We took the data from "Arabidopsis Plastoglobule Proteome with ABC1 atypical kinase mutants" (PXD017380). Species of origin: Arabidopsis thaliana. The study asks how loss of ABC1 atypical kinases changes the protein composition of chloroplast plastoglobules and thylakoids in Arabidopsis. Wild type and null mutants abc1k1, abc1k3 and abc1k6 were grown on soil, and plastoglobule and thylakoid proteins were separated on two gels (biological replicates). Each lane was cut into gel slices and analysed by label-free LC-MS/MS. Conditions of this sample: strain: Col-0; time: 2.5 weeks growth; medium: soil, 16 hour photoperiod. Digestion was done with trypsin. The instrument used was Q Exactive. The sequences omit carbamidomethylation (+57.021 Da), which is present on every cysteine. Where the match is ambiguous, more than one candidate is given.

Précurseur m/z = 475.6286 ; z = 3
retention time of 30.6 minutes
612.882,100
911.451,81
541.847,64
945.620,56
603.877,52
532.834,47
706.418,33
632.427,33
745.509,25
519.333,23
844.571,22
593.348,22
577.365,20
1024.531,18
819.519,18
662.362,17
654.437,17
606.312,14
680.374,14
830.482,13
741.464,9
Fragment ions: y4+ 519.333, y5+ +L 632.427, y6+ +I 745.509, y7+ +V 844.571, y8+ +T 945.620, y9++ +H 541.847, y10++ +A 577.365, y11++ +A 612.882, b7+ 680.374, y9-H2O++ 532.834, y11-H2O++ 603.877, b7-H2O+ 662.362
Suggested sequence: SIAAHTVILLMKK [0.99]
Modifications: none
Chemical formula: C65H117N17O16S
Bonds covered: 8 of 12
Order taken from the database: S1-I2, L10-K13